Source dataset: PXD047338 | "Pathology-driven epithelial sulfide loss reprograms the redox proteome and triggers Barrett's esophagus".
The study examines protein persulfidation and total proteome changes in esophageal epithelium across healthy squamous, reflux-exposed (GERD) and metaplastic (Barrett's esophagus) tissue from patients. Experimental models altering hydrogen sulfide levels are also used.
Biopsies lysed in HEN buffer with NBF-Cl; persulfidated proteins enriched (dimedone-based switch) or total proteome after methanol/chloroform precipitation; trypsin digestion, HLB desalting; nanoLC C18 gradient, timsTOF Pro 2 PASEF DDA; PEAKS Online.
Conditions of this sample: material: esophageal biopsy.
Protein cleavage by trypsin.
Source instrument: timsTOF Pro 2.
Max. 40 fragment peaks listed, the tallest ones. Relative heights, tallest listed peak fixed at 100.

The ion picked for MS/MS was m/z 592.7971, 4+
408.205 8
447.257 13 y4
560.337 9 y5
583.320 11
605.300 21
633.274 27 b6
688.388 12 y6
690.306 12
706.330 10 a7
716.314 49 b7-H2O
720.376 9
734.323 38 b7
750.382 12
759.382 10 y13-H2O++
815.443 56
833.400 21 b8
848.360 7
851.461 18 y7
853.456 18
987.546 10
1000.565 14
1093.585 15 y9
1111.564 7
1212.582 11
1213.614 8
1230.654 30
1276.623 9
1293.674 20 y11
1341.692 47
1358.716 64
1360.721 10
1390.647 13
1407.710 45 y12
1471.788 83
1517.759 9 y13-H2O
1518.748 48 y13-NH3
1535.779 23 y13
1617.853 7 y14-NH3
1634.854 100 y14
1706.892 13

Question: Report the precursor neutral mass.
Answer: With 1.00728 as the proton mass, (m/z − 1.00728) × 4 = 2367.159 Da.

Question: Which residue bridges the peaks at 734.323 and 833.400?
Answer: The two peaks differ by 99.077; this matches valine (V), residue mass 99.068.

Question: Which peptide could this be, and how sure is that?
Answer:
#1 AHYGGFTVQNEANKYQISVNK - high
Likely co-fragmented peptide: AAYLQETGKPLDETLK (3+, m/z 592.98): 815.443 is y7, 1000.565 is y9, 1230.654 is y11, 1358.716 is y12, 1471.788 is y13